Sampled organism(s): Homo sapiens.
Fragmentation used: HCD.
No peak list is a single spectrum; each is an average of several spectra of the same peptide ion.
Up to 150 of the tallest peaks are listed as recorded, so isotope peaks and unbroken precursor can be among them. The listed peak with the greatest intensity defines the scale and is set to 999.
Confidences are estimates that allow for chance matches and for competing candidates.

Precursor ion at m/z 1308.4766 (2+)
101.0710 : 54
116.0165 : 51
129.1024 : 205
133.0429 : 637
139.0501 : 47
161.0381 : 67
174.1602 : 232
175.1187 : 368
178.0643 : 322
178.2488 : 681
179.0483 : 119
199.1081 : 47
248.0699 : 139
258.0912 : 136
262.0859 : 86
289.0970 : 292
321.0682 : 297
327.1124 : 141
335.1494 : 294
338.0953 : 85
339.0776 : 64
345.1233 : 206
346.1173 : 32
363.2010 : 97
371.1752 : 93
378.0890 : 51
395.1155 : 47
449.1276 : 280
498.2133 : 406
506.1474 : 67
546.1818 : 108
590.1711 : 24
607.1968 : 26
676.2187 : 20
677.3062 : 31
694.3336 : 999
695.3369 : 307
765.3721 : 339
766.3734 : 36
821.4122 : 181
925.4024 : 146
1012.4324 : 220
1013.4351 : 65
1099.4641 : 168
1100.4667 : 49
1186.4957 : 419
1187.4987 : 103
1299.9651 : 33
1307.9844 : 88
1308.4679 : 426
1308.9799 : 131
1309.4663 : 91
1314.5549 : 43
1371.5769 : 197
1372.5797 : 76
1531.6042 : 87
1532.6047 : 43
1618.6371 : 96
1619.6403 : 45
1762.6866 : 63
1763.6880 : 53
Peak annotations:
y5 694.3336
a1 133.0429
prec^2+ 1308.4679
y10 1186.4957
y3 498.2133
y1 175.1187
y6 765.3721
y5 iso1 695.3369
b2 321.0682
y2 335.1494
y8 1012.4324
y12 1371.5769
y9 1099.4641
y7 925.4024
int. SC(cam) 248.0699
prec^2+ iso1 1308.9799
y10 iso1 1187.4987
y14 1618.6371
prec^2+ iso2 1309.4663
y13 1531.6042
y12 iso1 1372.5797
b4 506.1474
y8 iso1 1013.4351
y16 1762.6866
imm(Q) 101.0710
y16 iso1 1763.6880
b3 378.0890
y9 iso1 1100.4667
y14 iso1 1619.6403
y11 1314.5549
y13 iso1 1532.6047
y6 iso1 766.3734
prec-NH3^2+ 1299.9651
int. C(cam)GQ 346.1173
y5-NH3 677.3062
b5 607.1968
b5-NH3 590.1711
b6-H2O 676.2187
Interpretation: C(cam)C(cam)GQTSC(cam)GSSC(cam)GQSSSC(cam)APVYC(cam)R
Conf.: near certain, 99%
Could also be: none
Mods: carbamidomethylation on C1, carbamidomethylation on C2, carbamidomethylation on C7, carbamidomethylation on C11, carbamidomethylation on C17 and carbamidomethylation on C22 | Calculated mass: 2614.9386 Da | Explained intensity: 65% | Bond coverage: 18 of 22